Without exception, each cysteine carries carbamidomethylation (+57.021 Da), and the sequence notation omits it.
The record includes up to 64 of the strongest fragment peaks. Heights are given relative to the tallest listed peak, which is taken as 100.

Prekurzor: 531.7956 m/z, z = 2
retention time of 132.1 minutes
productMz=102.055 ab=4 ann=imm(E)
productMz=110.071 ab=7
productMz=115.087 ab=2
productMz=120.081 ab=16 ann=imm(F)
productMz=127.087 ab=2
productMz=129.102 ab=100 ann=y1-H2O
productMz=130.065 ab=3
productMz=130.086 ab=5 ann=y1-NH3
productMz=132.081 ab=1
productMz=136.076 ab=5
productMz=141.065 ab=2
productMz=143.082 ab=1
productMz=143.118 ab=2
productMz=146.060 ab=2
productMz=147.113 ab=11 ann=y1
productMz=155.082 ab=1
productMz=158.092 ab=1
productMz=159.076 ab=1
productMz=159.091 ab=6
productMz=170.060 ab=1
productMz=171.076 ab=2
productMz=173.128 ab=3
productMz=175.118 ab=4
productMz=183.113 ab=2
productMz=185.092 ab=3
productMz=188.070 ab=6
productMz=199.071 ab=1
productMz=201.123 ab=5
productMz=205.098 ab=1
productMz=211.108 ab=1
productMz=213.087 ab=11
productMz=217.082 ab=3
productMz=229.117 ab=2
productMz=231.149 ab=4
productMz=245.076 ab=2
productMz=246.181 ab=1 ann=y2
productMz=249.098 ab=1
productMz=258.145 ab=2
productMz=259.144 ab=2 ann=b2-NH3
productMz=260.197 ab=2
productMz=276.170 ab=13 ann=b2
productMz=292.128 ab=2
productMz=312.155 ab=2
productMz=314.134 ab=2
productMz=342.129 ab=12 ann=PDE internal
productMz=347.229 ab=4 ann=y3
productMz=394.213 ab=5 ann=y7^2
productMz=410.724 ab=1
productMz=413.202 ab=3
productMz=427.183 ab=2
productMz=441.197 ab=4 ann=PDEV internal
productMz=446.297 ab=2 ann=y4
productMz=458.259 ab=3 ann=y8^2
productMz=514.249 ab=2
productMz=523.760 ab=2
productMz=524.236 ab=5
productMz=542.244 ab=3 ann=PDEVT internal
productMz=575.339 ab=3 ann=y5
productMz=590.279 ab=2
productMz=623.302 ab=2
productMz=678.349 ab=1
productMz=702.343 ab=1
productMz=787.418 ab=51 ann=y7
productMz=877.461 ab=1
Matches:
* FKPDEVTVK, probability 0.99
Modifications: none; Chemical formula: C49H79N11O15; Calculated mass: 1061.5757 Da; Matched intensity: 66%; Bonds covered: 7 of 8; Taxon: Brugia malayi; Neutral mass: 1061.577 Da; Residues whose order the peaks leave open: P3-D4

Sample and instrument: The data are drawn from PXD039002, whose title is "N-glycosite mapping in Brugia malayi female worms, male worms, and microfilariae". Organism of origin: Brugia malayi. Conditions of this sample: material: whole worms; time: adult male; treatment: PNGase F deglycosylation in 18O water; extract: total tryptic peptides (no enrichment). The protease used was trypsin. The data come from Q Exactive.